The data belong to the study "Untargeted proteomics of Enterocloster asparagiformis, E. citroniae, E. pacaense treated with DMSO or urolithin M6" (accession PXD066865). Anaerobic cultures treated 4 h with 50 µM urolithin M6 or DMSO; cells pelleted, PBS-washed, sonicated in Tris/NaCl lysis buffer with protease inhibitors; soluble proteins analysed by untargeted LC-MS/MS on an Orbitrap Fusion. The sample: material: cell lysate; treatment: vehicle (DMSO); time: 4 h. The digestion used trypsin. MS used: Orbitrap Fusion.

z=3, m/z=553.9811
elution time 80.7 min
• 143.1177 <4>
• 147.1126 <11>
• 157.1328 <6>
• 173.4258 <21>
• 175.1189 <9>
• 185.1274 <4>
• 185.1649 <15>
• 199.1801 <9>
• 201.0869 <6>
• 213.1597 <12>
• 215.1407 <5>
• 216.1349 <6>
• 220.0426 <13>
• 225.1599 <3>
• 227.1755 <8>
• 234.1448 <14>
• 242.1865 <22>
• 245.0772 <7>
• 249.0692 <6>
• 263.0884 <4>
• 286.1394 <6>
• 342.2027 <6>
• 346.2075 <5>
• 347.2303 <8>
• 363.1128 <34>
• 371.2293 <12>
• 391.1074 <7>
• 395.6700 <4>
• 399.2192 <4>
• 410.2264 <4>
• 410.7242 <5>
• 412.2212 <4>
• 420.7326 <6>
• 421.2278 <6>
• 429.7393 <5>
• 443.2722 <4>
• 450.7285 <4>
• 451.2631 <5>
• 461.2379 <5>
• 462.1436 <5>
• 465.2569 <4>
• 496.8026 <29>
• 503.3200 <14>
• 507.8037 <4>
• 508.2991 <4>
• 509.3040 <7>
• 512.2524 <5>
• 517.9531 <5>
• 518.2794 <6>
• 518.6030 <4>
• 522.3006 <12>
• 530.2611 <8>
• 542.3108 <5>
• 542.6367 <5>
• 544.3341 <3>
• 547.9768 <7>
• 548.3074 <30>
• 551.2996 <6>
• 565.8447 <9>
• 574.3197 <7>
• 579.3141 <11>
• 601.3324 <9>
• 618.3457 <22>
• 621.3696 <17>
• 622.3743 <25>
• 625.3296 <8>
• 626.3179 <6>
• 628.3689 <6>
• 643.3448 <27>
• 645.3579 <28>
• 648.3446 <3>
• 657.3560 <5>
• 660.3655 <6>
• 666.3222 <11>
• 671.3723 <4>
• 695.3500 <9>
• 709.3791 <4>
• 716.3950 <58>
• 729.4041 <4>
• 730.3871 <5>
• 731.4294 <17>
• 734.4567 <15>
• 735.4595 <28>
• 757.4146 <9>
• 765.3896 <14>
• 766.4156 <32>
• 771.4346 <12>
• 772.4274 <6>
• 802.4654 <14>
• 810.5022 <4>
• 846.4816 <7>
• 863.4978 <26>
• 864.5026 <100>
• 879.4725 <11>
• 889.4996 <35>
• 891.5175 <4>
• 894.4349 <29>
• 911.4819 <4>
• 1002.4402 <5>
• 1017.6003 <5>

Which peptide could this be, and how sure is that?
1. KGNTELKSAIDGVLSK, confident

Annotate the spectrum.
| m/z | ion |
|---|---|
| 147.11 | y1 |
| 215.14 | y4-17(2+) |
| 216.13 | y2-18 |
| 234.14 | y2 |
| 286.14 | IDG internal |
| 347.23 | y3 |
| 420.73 | b8-18(2+) |
| 421.23 | b8-17(2+) |
| 429.74 | b8(2+) |
| 465.26 | b9(2+) |
| 503.32 | y5 |
| 509.30 | y10(2+) |
| 512.25 | b5-18 |
| 530.26 | b5 |
| 547.98 | precursor-18(3+) |
| 548.31 | precursor-17(3+) |
| 565.84 | y11(2+) |
| 579.31 | b11(2+) |
| 618.35 | y6 |
| 621.37 | y12-18(2+) |
| 625.33 | b6-18 |
| 626.32 | b6-17 |
| 643.34 | b6 |
| 648.34 | b13-18(2+) |
| 657.36 | b13(2+) |
| 729.40 | y14-17(2+) |
| 731.43 | y7 |
| 757.41 | b15(2+) |
| 766.42 | y15(2+) |
| 771.43 | b7 |
| 802.47 | y8 |
| 889.50 | y9 |
| 911.48 | b9-18 |
| 1017.60 | y10 |
Probable co-eluting peptide: LKEIVAYLR, charge 2, m/z 552.84; its peaks: y1 175.12, b2 242.19, b3 371.23, y4 522.30, y6 734.46, y7 863.50